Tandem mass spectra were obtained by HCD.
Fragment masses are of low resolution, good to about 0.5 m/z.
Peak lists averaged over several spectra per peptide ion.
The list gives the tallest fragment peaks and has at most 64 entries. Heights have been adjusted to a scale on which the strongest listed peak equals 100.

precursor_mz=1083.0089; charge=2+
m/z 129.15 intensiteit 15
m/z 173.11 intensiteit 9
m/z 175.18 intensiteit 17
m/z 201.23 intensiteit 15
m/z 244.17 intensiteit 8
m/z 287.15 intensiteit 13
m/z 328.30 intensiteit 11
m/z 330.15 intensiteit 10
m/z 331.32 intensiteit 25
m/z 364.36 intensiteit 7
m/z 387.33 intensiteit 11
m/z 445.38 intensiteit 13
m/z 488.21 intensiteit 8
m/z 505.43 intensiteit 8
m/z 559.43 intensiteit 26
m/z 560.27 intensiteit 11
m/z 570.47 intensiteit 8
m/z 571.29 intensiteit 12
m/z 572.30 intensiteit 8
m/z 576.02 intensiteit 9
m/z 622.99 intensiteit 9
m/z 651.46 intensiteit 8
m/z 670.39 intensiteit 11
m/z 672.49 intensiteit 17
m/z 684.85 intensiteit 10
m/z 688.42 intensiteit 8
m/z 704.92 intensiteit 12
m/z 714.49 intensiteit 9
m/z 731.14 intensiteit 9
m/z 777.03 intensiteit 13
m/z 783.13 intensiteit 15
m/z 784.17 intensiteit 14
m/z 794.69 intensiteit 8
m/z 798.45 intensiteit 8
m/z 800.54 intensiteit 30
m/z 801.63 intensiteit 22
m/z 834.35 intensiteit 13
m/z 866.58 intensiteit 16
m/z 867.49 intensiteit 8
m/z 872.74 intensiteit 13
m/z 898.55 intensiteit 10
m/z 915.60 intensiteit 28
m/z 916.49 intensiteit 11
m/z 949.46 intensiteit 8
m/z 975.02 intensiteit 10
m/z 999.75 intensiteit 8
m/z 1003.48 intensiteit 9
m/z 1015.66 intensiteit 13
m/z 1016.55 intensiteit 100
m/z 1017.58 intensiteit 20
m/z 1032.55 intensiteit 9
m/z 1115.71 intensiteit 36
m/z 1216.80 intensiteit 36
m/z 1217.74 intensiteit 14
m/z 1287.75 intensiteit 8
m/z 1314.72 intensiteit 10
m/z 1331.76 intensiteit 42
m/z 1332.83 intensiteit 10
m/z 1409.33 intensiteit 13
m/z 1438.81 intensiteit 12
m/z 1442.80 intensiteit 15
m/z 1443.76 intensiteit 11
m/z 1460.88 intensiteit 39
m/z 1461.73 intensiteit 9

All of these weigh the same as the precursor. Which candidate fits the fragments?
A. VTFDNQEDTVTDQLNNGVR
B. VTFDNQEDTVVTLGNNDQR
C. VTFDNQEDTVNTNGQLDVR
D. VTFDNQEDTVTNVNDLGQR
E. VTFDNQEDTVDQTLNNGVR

The peptide is VTFDNQEDTVTDQLNNGVR (A).

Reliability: very strong
Explained peaks: {"a2": 173.11, "y1": 175.18, "b2": 201.23, "y3": 331.32, "y4": 445.38, "y5": 559.43, "y6": 672.49, "b6-NH3": 688.42, "y13^2": 731.14, "y7": 800.54, "b7": 834.35, "y8-NH3": 898.55, "y8": 915.60, "y8 isotope": 916.49, "b8": 949.46, "y9-NH3": 999.75, "y9": 1016.55, "y9 isotope": 1017.58, "b9-H2O": 1032.55, "y10": 1115.71, "y11": 1216.80, "y11 isotope": 1217.74, "y12-NH3": 1314.72, "y12": 1331.76, "y12 isotope": 1332.83, "y13-H2O": 1442.80, "y13": 1460.88, "y13 isotope": 1461.73}